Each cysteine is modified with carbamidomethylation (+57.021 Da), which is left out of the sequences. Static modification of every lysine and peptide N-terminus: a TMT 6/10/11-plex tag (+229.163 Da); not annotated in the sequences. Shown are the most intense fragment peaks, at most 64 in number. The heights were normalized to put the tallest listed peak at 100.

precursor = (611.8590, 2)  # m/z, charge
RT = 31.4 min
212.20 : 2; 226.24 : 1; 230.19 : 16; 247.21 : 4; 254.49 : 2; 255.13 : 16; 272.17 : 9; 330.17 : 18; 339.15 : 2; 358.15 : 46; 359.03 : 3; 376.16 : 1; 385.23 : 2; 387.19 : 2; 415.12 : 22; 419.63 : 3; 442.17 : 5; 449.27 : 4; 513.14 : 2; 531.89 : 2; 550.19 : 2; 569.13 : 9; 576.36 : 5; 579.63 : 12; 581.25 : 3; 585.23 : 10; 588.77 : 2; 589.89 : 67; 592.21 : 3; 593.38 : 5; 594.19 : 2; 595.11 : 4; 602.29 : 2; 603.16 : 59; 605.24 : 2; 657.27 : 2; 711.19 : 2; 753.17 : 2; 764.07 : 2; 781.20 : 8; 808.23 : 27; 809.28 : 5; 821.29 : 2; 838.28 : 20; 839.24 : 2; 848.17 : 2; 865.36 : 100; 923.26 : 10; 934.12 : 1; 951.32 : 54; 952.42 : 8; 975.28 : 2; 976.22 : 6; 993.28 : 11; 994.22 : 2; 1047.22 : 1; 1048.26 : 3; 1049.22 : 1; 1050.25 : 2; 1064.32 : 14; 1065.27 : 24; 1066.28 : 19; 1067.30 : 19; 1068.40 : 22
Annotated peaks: 272.17 is y2, 442.17 is y4, 808.23 is y8, 865.36 is y9, 358.15 is b1, 415.12 is b2, 781.20 is b6, 838.28 is b7, 951.32 is b8, 1048.26 is b9, 255.13 is y2-NH3, 592.21 is y6-H2O, 595.11 is b4-H2O, 821.29 is b7-NH3, 330.17 is a1, 585.23 is a4, 359.03 is b1 13C, 809.28 is y8 13C, 839.24 is b7 13C, 952.42 is b8 13C, 1049.22 is b9 13C
Candidates:
1. QGPTPAGLPR [0.99]
Modifications: only the fixed ones | Error: +0.2 ppm | Cleavages seen: 6 of 9 | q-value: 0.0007 | Protein's organism: Mus musculus

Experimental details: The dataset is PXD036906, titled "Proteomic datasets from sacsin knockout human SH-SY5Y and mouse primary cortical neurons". The sample was sourced from Mus musculus. Digestion was done with trypsin. The fragmentation method was CID. Low-resolution MS/MS; allow 0.5 m/z on fragment masses.